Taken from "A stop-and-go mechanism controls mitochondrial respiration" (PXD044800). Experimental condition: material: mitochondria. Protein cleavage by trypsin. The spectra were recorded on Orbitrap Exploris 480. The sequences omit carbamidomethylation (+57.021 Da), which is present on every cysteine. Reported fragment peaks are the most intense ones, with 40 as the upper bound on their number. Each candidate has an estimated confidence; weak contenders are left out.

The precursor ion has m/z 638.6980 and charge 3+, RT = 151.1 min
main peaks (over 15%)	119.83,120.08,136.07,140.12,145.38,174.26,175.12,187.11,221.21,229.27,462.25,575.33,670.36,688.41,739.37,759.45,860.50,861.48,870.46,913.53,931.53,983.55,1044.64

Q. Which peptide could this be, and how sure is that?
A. {"VSGAQNLSLLATALIWTR": "99%"}

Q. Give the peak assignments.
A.
175.12: y1
187.11: b2
462.25: y3
575.33: y4
670.36: b7
688.41: y5
739.37: b8-H2O
759.45: y6
860.50: y7
870.46: b9
913.53: y8-H2O
931.53: y8
983.55: b10
1044.64: y9